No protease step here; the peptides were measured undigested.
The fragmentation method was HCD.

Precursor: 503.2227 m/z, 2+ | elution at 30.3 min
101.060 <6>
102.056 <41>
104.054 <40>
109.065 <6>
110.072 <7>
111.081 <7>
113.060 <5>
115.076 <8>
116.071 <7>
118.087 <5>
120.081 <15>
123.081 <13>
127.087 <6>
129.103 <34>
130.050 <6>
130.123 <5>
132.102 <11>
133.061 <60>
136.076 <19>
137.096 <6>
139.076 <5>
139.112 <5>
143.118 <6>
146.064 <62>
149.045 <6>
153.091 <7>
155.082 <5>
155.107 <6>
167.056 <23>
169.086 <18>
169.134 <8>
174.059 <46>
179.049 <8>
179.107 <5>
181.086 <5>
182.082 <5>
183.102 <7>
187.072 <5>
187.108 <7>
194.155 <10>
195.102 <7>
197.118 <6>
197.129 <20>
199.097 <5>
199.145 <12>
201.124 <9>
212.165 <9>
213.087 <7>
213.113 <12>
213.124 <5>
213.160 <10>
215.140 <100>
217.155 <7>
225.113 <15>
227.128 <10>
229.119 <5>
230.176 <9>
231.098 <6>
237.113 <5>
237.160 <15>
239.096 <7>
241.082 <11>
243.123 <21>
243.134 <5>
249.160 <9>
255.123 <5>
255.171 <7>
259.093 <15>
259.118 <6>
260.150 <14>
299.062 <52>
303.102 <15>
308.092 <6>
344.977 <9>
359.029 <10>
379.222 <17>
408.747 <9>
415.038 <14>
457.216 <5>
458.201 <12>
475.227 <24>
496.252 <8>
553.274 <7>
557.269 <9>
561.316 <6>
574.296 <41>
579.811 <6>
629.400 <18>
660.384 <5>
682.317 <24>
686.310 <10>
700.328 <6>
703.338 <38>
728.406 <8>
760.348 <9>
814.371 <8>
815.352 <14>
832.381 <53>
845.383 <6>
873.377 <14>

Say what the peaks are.
133.061 [y1 +N], 475.227 [y4 +RGE], 574.296 [y5 +V], 703.338 [y6 +E], 832.381 [y7 +E], 174.059 [b1 +[Acetyl]-M], 303.102 [b2 +E], 873.377 [b7], 457.216 [y4-H2O], 458.201 [y4-NH3], 557.269 [y5-NH3], 686.310 [y6-NH3], 814.371 [y7-H2O], 815.352 [y7-NH3], 146.064 [a1], 845.383 [a7], 102.056 [immonium E], 104.054 [immonium M]

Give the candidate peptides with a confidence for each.
1. [Acetyl]-MEEVRGEN [99%]